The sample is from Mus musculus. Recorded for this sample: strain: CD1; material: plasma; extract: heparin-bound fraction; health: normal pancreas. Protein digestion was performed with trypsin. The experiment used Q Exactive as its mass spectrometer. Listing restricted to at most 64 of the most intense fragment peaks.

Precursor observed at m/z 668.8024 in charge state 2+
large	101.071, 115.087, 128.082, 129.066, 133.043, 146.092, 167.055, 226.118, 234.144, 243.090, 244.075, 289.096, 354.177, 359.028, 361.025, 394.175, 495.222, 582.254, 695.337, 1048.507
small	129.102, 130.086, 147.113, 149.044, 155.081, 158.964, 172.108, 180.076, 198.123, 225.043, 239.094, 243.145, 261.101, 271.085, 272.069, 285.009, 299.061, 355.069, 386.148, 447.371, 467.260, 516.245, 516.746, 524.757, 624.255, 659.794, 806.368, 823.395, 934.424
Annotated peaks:
y(1) +K	147.113
y(2) +S	234.144
y(3) +C(+57.02)	394.175
y(4) +T	495.222
y(5) +S	582.254
y(6) +L	695.337
y(7) +Q	823.395
y(9) +PQ	1048.507
y(9)^2	524.757
b(2) +QC(+57.02)	289.096
b(3) +P	386.148
y(1)-H2O	129.102
y(1)-NH3	130.086
y(7)-NH3	806.368
y(8)-NH3	934.424
y(9)-NH3^2	516.245
b(2)-H2O	271.085
b(2)-NH3	272.069
b(5)-H2O	624.255
a(1)	101.071
a(2)	261.101
precursor-H2O^2	659.794
internal PQQ	354.177
internal PQQL	467.260
C(cam) immonium	133.043
Sequence: QC(+57.02)PQQLSTC(+57.02)SK [almost certain, 99%]
PTMs: carbamidomethylation on C2 and carbamidomethylation on C9
Calculated monoisotopic mass: 1335.5911 Da
Precursor mass error: -0.7 ppm
Bond coverage: 9 of 10
Source protein: Coagulation factor XI (F11, Q91Y47)
Protein's organism: Mus musculus
Residues the ladder does not order: Q1-C2